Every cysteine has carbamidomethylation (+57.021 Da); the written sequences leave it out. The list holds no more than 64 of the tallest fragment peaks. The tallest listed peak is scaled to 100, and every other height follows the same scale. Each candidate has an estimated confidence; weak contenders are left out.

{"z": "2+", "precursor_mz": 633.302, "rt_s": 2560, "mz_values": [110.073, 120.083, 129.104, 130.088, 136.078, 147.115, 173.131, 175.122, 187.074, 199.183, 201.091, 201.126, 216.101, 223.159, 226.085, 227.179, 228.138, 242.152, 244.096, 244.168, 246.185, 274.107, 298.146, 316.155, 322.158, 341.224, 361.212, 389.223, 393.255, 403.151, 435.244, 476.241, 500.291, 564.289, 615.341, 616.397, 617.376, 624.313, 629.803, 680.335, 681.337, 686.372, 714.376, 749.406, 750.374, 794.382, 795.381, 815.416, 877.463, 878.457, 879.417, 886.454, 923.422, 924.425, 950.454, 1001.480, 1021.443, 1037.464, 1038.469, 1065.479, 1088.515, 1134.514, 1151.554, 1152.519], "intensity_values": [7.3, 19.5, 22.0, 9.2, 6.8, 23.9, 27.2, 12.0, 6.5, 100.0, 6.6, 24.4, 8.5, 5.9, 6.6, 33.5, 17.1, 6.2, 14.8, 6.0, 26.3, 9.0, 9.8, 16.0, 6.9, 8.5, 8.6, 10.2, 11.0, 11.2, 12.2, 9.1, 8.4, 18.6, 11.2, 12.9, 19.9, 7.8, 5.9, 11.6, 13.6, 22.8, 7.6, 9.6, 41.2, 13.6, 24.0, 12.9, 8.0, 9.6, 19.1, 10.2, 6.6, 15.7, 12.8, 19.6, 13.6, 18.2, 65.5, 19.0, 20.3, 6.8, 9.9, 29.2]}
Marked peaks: 175.122 -> y1+, 322.158 -> y2+, 435.244 -> y3+, 564.289 -> y4+, 750.374 -> y5+, 879.417 -> y6+, 950.454 -> y7+, 1065.479 -> y8+, 1152.519 -> y9+, 201.126 -> b2+, 316.155 -> b3+, 500.291 -> y4-CH4SO+, 686.372 -> y5-CH4SO+, 815.416 -> y6-CH4SO+, 886.454 -> y7-CH4SO+, 1001.480 -> y8-CH4SO+, 1088.515 -> y9-CH4SO+, 1134.514 -> y9-H2O+, 298.146 -> b3-H2O+, 173.131 -> a2+, 274.107 -> int. SDA, 403.151 -> int. SDAE
Ranked matches:
1) ISDAEWEIM[Oxidation]R [0.99]
Protein: CopY/TcrY family copper transport repressor (RAK27_05980, A0AAW9JX34)
Residues: 9-18
Species: Carnobacterium maltaromaticum
Precursor neutral mass: 1264.589 Da
Another precursor seems to contribute: LLNENGFDDVK/2 at m/z 632.32, with 147.115 -> y1+, 227.179 -> b2+, 246.185 -> y2+, 341.224 -> b3+, 361.212 -> y3+, 476.241 -> y4+, 680.335 -> y6+, 794.382 -> y7+, 923.422 -> y8+, 1037.464 -> y9+

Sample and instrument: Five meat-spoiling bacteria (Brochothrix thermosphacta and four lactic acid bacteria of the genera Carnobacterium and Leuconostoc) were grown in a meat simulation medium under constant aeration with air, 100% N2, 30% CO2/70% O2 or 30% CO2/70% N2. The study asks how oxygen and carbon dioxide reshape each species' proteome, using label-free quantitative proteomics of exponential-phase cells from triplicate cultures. Experimental condition: material: bacterial cells; medium: meat simulation medium; time: exponential growth phase. Cleaved with trypsin. Instrument: Q Exactive HF-X (fragmentation by HCD).